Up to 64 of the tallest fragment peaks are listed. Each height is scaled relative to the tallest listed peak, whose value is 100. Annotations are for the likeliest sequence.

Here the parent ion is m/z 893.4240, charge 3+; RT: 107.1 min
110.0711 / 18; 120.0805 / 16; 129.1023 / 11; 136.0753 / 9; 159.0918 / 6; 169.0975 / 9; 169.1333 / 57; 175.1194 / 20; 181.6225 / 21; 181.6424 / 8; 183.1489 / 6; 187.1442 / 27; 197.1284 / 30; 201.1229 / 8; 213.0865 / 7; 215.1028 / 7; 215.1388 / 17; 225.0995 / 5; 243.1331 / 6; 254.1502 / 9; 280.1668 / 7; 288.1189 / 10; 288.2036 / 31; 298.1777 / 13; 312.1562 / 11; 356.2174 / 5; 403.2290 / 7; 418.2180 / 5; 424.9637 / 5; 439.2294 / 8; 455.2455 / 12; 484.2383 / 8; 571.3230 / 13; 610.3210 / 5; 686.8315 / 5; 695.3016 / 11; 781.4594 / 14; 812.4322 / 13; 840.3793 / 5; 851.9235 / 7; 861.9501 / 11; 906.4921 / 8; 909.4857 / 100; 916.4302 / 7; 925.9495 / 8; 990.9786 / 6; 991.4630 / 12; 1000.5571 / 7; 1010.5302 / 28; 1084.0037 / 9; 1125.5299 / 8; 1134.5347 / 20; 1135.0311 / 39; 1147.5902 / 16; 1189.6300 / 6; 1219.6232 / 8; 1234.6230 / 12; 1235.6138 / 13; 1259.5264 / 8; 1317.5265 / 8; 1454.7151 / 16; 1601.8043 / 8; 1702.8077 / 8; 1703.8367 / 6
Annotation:
mz,ion
175.1194,y1 +R
439.2294,y3 +TY
812.4322,y6 +PYL
909.4857,y7 +P
455.2455,y7^2
1010.5302,y8 +T
1147.5902,y9 +H
1234.6230,y10 +S
1454.7151,y12 +GY
1702.8077,y14 +TF
851.9235,y14^2
990.9786,y16^2 +MF
1084.0037,y18^2 +GE
1134.5347,y19^2 +T
215.1028,b2 +VD
312.1562,b3 +P
1125.5299,y19-H2O^2
169.1333,int PV-CO
187.1442,int LT-CO
197.1284,int PV
201.1229,int VT
213.0865,int DP
215.1388,int LT
225.0995,int SH
280.1668,int PVT-H2O
288.1189,int TGE
298.1777,int PVT
484.2383,int PVTGE
110.0711,Imm-H
120.0805,Imm-F
136.0753,Imm-Y
1135.0311,y19^2 iso1
Shortlist:
  VDPVTGEMFTFGYSHTPPYLTYR 99%
Chemical formula: C125H176N28O36S | Precursor error: -0.8 ppm | Share of listed intensity explained: 66% | Cleavages seen: 14 of 22 | Residues whose order the peaks leave open: V1-D2, G6-E7, M8-F9, T10-F11, G12-Y13, P18-L20, T21-Y22

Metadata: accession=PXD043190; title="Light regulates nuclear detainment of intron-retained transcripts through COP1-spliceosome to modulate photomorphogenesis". In terms of species, the sample is from Arabidopsis thaliana. The sample: genotype: DCS3 overexpression (HA tag); treatment: immunoprecipitation bait DCS3 (HA tag). The protein sample was treated with trypsin for digestion. Instrument: Orbitrap Fusion (fragmentation by HCD).